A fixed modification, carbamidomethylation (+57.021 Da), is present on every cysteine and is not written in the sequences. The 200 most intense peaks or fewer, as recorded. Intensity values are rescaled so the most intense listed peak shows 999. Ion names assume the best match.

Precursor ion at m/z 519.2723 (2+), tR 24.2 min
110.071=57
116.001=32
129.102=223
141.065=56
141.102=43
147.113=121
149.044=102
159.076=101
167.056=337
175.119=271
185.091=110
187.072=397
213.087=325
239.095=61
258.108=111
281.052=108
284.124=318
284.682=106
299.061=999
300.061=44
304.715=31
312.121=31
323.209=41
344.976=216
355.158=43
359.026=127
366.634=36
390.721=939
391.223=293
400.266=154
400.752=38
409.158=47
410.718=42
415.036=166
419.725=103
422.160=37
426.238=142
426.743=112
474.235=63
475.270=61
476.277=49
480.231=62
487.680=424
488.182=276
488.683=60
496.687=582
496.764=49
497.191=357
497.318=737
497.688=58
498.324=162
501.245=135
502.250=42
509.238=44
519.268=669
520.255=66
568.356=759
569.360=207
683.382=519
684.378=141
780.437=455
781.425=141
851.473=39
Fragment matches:
175.119  y1
400.266  y3
497.318  y4
568.356  y5
284.682  y5(2+)
683.382  y6
780.437  y7
390.721  y7(2+)
851.473  y8
426.238  y8(2+)
187.072  b2
258.108  b3
355.158  b4
159.076  a2
519.268  prec(2+)
185.091  int PD-28
213.087  int PD
284.124  int DAP
323.209  int PPK
391.223  y7(2+)+i
426.743  y8(2+)+i
498.324  y4+i
569.360  y5+i
Proposed peptide: ADAPDAPPKR - very high
Mods: none
Formula: C44H72N14O15
Theoretical neutral mass: 1036.5302 Da
Mass error: -0.1 ppm
Matched intensity: 55%
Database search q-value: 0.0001
Neutral mass: 1036.530 Da
Residues the ladder does not order: A1-D2, P8-K9

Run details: Enzyme: trypsin. Source instrument: Q Exactive.